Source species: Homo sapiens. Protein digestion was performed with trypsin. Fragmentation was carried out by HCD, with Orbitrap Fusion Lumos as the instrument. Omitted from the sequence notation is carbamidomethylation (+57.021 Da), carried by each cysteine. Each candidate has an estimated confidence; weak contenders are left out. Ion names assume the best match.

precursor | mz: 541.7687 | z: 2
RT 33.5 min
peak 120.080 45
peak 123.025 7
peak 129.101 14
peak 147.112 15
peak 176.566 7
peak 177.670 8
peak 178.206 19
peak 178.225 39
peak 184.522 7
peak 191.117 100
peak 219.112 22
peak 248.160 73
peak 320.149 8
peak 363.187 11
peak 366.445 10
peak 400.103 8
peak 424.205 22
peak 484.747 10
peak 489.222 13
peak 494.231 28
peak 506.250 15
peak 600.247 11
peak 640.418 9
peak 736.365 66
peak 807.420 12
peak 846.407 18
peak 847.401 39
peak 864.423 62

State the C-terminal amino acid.
Lysine, symbol K.

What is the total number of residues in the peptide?
The peptide has 8 residues.

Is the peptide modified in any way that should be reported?
Yes, a diglycine remnant of ubiquitin on K4.

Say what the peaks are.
[(147.112, "y(1)"), (248.160, "y(2)"), (363.187, "y(3)"), (494.231, "y(4)"), (736.365, "y(5)"), (864.423, "y(6)"), (506.250, "y(7)^2+"), (219.112, "b(2)"), (129.101, "y(1)-H2O"), (846.407, "y(6)-H2O"), (847.401, "y(6)-NH3"), (424.205, "y(6)-NH3^2+"), (191.117, "a(2)"), (120.080, "imm. F")]

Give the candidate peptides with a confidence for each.
AFQK(gg)MDTK
Confidence: near certain, 99%
Close rivals: -